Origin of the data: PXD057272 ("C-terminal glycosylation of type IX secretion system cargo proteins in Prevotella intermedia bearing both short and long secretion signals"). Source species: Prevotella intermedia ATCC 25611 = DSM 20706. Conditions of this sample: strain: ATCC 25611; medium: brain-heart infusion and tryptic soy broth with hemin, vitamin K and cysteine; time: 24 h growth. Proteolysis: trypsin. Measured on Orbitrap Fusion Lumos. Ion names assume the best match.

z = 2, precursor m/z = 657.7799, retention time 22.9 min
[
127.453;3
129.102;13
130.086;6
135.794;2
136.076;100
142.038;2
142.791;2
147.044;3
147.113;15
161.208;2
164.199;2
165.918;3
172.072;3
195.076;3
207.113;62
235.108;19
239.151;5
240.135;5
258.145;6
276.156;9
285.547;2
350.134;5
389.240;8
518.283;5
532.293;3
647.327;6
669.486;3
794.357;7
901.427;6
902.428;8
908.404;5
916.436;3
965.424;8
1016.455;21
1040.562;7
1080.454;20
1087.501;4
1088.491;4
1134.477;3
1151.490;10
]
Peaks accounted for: 129.102 = y1-H2O, 130.086 = y1-NH3, 136.076 = immonium Y, 147.113 = y1, 172.072 = internal GN, 207.113 = a2, 235.108 = b2, 258.145 = y2-H2O, 276.156 = y2, 350.134 = b3, 389.240 = y3, 518.283 = y4, 647.327 = y5, 794.357 = y6, 901.427 = y8-CH4SO, 908.404 = y7, 965.424 = y8, 1016.455 = y9-CH4SO, 1080.454 = y9, 1151.490 = y10
Sequences that fit:
* YAN(deam)GNM(ox)EELEK (99%)
Chemical formula: C54H83N13O23S
Bonds covered: 10 of 10
Source protein: 2-amino-3-ketobutyrate coenzyme A ligase (kbl, A0A2G9II59)
Residues: 152-162
Precursor neutral mass: 1313.545 Da
Order taken from the database: none